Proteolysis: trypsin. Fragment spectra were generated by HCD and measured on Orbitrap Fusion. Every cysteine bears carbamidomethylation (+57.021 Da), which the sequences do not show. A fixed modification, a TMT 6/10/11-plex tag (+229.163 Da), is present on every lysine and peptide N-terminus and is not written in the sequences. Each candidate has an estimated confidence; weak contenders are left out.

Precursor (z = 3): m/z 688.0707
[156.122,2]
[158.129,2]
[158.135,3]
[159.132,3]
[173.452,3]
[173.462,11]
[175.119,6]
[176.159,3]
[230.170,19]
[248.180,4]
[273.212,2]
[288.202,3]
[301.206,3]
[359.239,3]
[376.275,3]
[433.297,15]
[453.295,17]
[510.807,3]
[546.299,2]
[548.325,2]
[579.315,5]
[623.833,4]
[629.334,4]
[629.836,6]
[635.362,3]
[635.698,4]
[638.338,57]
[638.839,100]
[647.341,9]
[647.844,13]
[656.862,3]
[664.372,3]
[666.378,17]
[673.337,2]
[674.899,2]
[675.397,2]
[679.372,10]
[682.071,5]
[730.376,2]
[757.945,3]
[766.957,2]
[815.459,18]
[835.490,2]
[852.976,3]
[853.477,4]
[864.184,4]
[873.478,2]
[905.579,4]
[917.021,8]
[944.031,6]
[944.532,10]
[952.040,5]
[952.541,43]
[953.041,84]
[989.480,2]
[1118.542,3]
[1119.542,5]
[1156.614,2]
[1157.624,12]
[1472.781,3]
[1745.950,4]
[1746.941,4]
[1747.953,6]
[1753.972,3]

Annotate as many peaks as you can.
376.28 = y(1) +K; 433.30 = y(2) +G; 548.33 = y(3) +D; 905.58 = y(4) +K; 453.30 = y(4)++; 510.81 = y(5)++ +D; 656.86 = y(7)++ +YE; 835.49 = y(8)++ +K; 1157.62 = b(5); 579.32 = b(5)++; 757.95 = b(6)++ +K; 815.46 = b(7)++ +D; 682.07 = prec-H2O+++; 230.17 = whole tag

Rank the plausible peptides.
YKYEDKDGK, 99%